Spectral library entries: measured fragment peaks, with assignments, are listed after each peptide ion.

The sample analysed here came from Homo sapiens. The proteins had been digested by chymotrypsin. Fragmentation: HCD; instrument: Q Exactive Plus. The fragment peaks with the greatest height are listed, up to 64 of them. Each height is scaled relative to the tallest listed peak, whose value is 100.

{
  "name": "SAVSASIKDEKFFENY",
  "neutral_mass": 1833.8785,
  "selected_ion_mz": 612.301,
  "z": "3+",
  "mz": [115.087,119.049,120.081,129.102,131.082,136.076,143.082,143.118,159.076,159.112,165.055,169.097,173.129,182.081,185.165,187.108,213.124,213.159,214.117,228.097,240.134,246.109,258.145,262.070,267.152,277.119,279.097,295.144,296.123,327.166,341.181,345.177,392.147,440.252,655.280,698.843,699.341,699.833,701.374,710.340,731.348,745.861,746.372,748.373,748.872,766.864,780.869,789.376,816.402,827.901,830.409,838.912,859.450,899.344,924.445,976.435,988.493,1012.437,1039.482,1091.463,1124.546,1202.534,1219.563,1282.637],
  "intensity": [4,4,27,16,100,49,6,6,65,5,12,5,4,19,15,9,9,8,4,6,6,9,10,4,5,4,8,4,12,7,6,7,3,4,7,3,6,3,3,4,3,5,4,3,6,4,5,21,4,6,7,14,4,4,4,3,3,8,5,7,3,3,9,4],
  "annotation": ["","","imm F","","a2","imm Y","","","b2","internal-VS-CO","","internal-VS-H2O","","y1","","internal-VS","","","","internal-SAS-H2O","b3-H2O","internal-SAS","b3","","","internal-FE","y2-NH3","internal-FF","y2","b4-H2O","","b4","","","","","","","","y11++","","y12++","","","","","y13-NH3++","y13++","","","","y14++","b9","","","y7","b10","","","y8","","y9-NH3","y9",""]
}
Conf.: 99%

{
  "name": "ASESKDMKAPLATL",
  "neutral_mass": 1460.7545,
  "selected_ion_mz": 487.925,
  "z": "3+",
  "mz": [101.071,102.055,104.053,110.071,115.086,120.081,129.102,131.081,132.102,136.076,141.066,141.102,143.118,159.076,165.054,166.086,169.097,169.133,173.128,182.081,183.149,185.164,187.143,188.071,195.112,201.123,205.097,210.025,211.144,212.141,213.160,215.139,216.134,217.082,226.119,233.149,244.129,260.196,263.138,270.107,277.017,282.181,286.175,403.197,529.236,565.797,579.319,579.794,600.267,601.298,601.816,618.268,621.310,623.296,656.827,657.323,686.859,712.327,732.346,749.312,780.910,942.497,948.448,1019.473],
  "intensity": [9,20,13,21,11,51,77,20,100,37,9,6,10,23,13,24,8,8,14,15,39,6,13,8,6,7,6,17,26,6,7,15,9,9,10,43,8,7,54,11,47,16,9,9,6,11,6,8,7,14,6,12,6,6,8,8,7,7,6,7,7,7,14,8],
  "annotation": ["","imm E","imm M","","","","","a2","y1","","b2-H2O","","","b2","","","","","","","","","","","","","","","","","","y2-H2O","","","","y2","","","","b3-H2O","","internal-APL","y3-H2O","","","","y11-NH3++","b11++","b6-H2O","","","b6","","","b13-H2O++","b13-NH3++","y13-H2O++","","","b7","","y9-NH3","b9",""]
}
Conf.: 99%

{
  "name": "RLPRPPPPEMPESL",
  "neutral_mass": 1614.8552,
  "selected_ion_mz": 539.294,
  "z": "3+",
  "mz": [102.055,104.053,110.071,120.081,129.102,132.102,136.076,155.117,157.108,173.128,182.080,199.108,201.123,210.025,219.134,225.170,227.102,250.119,268.129,270.192,278.114,286.139,296.124,302.189,312.155,314.134,350.716,407.755,409.208,423.234,427.220,445.229,481.325,506.319,506.806,512.288,520.312,520.804,523.346,563.821,572.326,577.812,586.324,634.351,634.852,653.323,676.865,677.377,685.374,686.869,690.863,699.372,713.881,719.883,720.386,727.879,728.890,733.882,742.887,800.394,847.396,875.396,1023.580,1154.611],
  "intensity": [2,8,2,6,6,40,5,2,3,15,1,9,10,3,44,2,20,6,2,2,2,2,6,3,2,8,2,2,2,2,8,8,2,2,13,4,2,89,4,1,36,3,100,1,6,4,2,3,43,2,2,91,1,2,4,2,16,16,21,6,2,2,4,2],
  "annotation": ["imm E","imm M","","","","y1","","","","","","internal-PE-CO","y2-H2O","","y2","","internal-PE","","","b2","","","internal-PES-H2O","b5-NH3++","","internal-PES","b6-NH3++","b7++","","","y4-H2O","y4","","b4-NH3","","b9-NH3++","","b9++","b4","","","b10-NH3++","b10++","","b11++","","","","","","b12-NH3++","b12++","","","","","","b13-H2O++","b13++","","","","b9-NH3","b10-NH3"]
}
Conf.: 99%

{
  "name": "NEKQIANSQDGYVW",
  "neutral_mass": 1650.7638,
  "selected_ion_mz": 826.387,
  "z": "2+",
  "mz": [101.071,102.055,110.071,120.081,129.102,136.076,159.091,166.086,175.070,182.080,187.144,188.070,205.097,210.025,215.138,216.098,221.091,229.154,235.143,238.118,242.149,244.093,253.117,263.138,304.165,331.122,336.118,388.144,435.184,443.220,482.234,500.246,523.209,551.210,573.220,584.759,585.330,593.279,596.303,613.333,614.325,643.296,651.802,652.304,653.841,660.814,666.293,667.333,684.373,782.939,783.927,784.910,798.412,835.343,1098.507,1105.509,1128.502,1168.495,1185.550,1186.530,1204.558,1331.548,1348.611,1447.641],
  "intensity": [14,9,7,28,46,85,18,12,6,9,14,78,100,14,10,21,9,31,7,7,7,25,8,7,69,8,17,7,8,7,10,27,9,7,7,11,7,14,11,28,8,7,8,15,8,14,10,8,19,9,22,10,16,7,9,10,10,9,18,10,7,11,23,8],
  "annotation": ["imm Q","imm E","","","","imm Y","imm W","","","","","","y1","","","a2","internal-GY","","internal-YV-CO","","internal-QI","b2","","internal-YV","y2","internal-SQD","internal-DGY","internal-SQDG","internal-DGYV","b8++","b4-H2O","b4","","","","b11-NH3++","","b11++","b5-NH3","b5","","","","","","","b12-NH3++","b6-NH3","b6","","","","b7","","","","","","b11","","","","b12",""]
}
Conf.: 99%

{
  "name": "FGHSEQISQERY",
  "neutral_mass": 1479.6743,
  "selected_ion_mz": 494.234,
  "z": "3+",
  "mz": [101.072,110.072,120.081,132.102,158.093,186.087,195.088,216.098,217.133,225.098,245.128,252.110,279.620,288.132,312.131,321.138,321.653,326.131,333.148,335.133,335.650,338.182,341.661,342.156,343.649,368.675,377.680,383.667,386.196,392.672,414.194,419.681,426.174,428.191,432.220,454.242,467.226,485.228,519.253,540.218,558.229,573.238,575.258,578.256,594.227,595.284,611.254,652.283,658.294,664.301,665.290,668.280,669.272,670.294,682.315,686.289,725.322,742.348,758.320,795.397,799.365,871.400,872.394,889.416],
  "intensity": [6,18,24,4,4,10,4,6,68,5,22,4,4,16,5,4,9,4,6,5,13,7,5,9,7,6,21,7,4,47,8,5,7,21,4,7,21,6,11,23,11,4,8,10,4,37,14,4,4,5,8,9,7,8,100,45,9,22,7,13,4,4,8,20],
  "annotation": ["imm Q","imm H","imm F","","","","internal-GH","internal-SQ","","internal-HS","","","b5++","","","","","","y5-NH3++","b6-NH3++","","y2","y5++","b3","b6++","","","","","","","","","","","","y3","","","b5-H2O","b5","","","y4-NH3","","y4","","","a6","y5-H2O","y5-NH3","b6-H2O","","","y5","b6","","","","y6","b7","","",""]
}
Conf.: 90%

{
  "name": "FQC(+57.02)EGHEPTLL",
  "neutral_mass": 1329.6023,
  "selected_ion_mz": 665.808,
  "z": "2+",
  "mz": [101.071,102.055,104.053,110.071,120.081,129.102,132.102,136.076,143.118,150.058,157.133,165.102,166.086,171.112,173.128,181.097,182.081,185.128,197.128,199.107,199.180,201.087,201.123,210.025,215.139,216.098,229.118,229.155,242.081,242.150,245.186,247.111,249.124,259.107,276.134,314.171,348.193,422.227,443.287,444.668,476.279,484.161,534.713,575.351,591.804,613.202,704.396,724.232,752.369,766.401,793.293,832.451,843.440,888.324,919.483,924.379,1018.554,1047.521,1055.486,1056.476,1068.416,1086.425,1147.596,1218.638],
  "intensity": [7,8,5,14,100,29,11,21,7,7,13,32,10,10,6,6,10,24,6,5,6,6,10,5,7,7,5,6,6,5,11,23,9,11,28,18,8,11,9,5,7,5,12,8,6,30,11,6,5,5,8,9,5,15,38,6,15,5,9,7,11,10,15,9],
  "annotation": ["imm Q","imm E","","imm H","imm F","","y1","","","","","","","","","","","","","","","","","","","","","","","","y2","","","b2-NH3","b2","","","","y4","b7++","","internal-C(+57.02)EGH","b9-H2O++","","","","","","","y7","","","","b7","","","","","y9","","b9-H2O","b9","",""]
}
Conf.: 99%